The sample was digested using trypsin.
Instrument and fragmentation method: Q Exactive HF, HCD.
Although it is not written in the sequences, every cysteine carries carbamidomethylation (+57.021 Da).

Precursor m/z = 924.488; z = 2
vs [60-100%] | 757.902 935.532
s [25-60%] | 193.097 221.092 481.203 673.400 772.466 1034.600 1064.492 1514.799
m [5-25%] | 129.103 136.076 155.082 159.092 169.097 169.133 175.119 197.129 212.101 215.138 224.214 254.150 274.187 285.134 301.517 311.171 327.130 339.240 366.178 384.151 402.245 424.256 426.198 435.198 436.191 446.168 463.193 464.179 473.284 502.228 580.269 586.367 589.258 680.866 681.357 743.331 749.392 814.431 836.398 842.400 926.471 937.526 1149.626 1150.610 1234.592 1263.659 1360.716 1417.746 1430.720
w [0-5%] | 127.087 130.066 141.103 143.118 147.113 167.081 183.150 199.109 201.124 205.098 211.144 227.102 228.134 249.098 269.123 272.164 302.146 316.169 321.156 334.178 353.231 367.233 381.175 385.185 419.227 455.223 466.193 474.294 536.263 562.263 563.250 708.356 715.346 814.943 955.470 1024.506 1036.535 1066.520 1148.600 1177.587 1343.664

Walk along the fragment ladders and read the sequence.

With m/z 924.488 and charge 2+, the precursor has a neutral mass of 1846.961 Da.

The y-ion series, read from the C-terminus, with a start of 19.018 (water plus a proton):
y1 175.119: +156.101 = R
y2 274.187: +99.068 = V
y3 402.245: +128.058 = Q
y4 473.284: +71.039 = A
y5 586.367: +113.083 = L/I
y6 673.400: +87.033 = S
y7 772.466: +99.066 = V
y8 935.532: +163.066 = Y
y9 1034.600: +99.068 = V
y10 1149.626: +115.026 = D
y11 1263.659: +114.033 = N
y12 1360.716: +97.057 = P
y13 1417.746: +57.030 = G
y14 1514.799: +97.053 = P
End of the y ladder to MH+: 333.17 = residues left unassigned

b-ion series, N-terminus onward, starting at 1.007 (a proton):
b2 221.092: +220.085 = a gap that could be G + Y
b3 334.178: +113.086 = L/I

That gives [220.085 Da]LPGPNDVYVSLAQVR; these steps do not settle the rest. Read L as L or I.

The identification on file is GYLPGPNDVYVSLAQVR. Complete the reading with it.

Gap 220.085 -> GY (220.085)
Total: 1846.958 Da calculated, 1846.961 Da from the precursor.

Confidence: 99%
Ions assigned:
175.119 → y1
274.187 → y2
402.245 → y3
473.284 → y4
586.367 → y5
673.400 → y6
772.466 → y7
935.532 → y8
1034.600 → y9
1149.626 → y10
1263.659 → y11
1360.716 → y12
680.866 → y12++
1417.746 → y13
1514.799 → y14
757.902 → y14++
221.092 → b2
334.178 → b3
749.392 → y14-NH3++
316.169 → b3-H2O
193.097 → a2
127.087 → int. PG-CO
155.082 → int. PG
183.150 → int. LP-CO
201.124 → int. SL
211.144 → int. LP
212.101 → int. PN
228.134 → int. QV
269.123 → int. GPN
327.130 → int. PND
366.178 → int. PGPN
384.151 → int. GPND
426.198 → int. PNDV
481.203 → int. PGPND
580.269 → int. PGPNDV
589.258 → int. PNDVY
136.076 → imm Y